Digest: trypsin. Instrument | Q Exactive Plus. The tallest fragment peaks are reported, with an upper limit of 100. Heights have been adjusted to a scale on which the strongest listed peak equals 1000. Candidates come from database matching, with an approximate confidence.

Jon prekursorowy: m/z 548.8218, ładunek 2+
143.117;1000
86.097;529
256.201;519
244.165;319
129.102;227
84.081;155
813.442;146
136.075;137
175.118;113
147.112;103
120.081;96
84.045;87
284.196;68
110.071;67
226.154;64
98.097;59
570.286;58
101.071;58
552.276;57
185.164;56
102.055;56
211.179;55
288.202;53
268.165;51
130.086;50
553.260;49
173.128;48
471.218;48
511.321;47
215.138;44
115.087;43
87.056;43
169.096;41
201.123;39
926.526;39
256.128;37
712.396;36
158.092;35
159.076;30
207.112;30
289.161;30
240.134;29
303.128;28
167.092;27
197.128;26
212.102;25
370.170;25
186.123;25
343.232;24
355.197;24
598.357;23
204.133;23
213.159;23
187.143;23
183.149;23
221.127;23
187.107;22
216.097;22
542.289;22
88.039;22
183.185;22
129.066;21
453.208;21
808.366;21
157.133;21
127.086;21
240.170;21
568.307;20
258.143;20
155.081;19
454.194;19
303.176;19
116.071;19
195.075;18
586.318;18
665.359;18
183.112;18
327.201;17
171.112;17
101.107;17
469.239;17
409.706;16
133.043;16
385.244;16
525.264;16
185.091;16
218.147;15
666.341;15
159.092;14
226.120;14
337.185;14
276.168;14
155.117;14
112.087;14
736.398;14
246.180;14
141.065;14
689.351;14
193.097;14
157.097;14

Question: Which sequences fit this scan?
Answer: [+57.0215]-LLTNSPAVPK
Match probability: 90%
Lower-ranked matches: -

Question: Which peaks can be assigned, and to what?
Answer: 147.112 is y1 +K | 244.165 is y2 +P | 343.232 is y3 +V | 511.321 is y5 +PA | 598.357 is y6 +S | 712.396 is y7 +N | 813.442 is y8 +T | 926.526 is y9 +L | 171.112 is b1 +[+57.0215]-L | 284.196 is b2 +L | 385.244 is b3 +T | 586.318 is b5 +NS | 129.102 is y1-H2O | 130.086 is y1-NH3 | 226.154 is y2-H2O | 568.307 is b5-H2O | 665.359 is b6-H2O | 666.341 is b6-NH3 | 736.398 is b7-H2O | 143.117 is a1 | 256.201 is a2 | 157.097 is int(SP-CO) | 169.096 is int(PA) | 185.091 is int(SP) | 187.143 is int(LT-CO) | 197.128 is int(VP) | 215.138 is int(LT) | 216.097 is int(TN) | 256.128 is int(SPA) | 268.165 is int(PAV) | 303.128 is int(TNS) | 355.197 is int(SPAV) | 370.170 is int(NSPA) | 84.081 is K-NH3 immonium | 86.097 is L/I immonium | 87.056 is N immonium | 101.107 is K immonium

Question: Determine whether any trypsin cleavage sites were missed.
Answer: No missed sites.

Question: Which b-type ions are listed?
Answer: b1, b2, b3 and b5.

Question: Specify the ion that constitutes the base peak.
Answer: The ion at m/z 143.117 is a1, corresponding to the first residue (L), charge 1+, minus CO.